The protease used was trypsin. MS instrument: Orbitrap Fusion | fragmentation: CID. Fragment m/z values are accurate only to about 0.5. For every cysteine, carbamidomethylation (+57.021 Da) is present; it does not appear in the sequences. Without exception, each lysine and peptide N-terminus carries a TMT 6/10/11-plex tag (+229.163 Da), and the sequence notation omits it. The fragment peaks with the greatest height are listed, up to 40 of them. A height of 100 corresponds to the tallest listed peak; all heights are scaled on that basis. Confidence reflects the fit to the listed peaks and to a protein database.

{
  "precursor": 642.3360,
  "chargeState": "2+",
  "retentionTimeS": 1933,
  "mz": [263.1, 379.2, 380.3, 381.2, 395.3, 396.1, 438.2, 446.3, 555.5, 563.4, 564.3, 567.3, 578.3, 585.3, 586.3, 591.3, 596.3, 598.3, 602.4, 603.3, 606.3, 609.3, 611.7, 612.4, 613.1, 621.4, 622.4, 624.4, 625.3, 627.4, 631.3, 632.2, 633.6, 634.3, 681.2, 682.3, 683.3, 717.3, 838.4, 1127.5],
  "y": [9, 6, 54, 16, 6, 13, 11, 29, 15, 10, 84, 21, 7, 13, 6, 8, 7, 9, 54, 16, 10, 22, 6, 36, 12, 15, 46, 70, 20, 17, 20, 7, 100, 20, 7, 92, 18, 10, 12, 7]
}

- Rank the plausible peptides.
  - AHEDRPSSR: 99%

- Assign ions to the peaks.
  438.2: b2; 446.3: y4; 555.5: b8++; 567.3: b3; 585.3: y5-NH3; 586.3: y5-NH3 M+1; 602.4: y5; 603.3: y5 M+1; 633.6: precursor-H2O++; 634.3: precursor-NH3++; 682.3: b4; 683.3: b4 M+1; 717.3: y6; 838.4: b5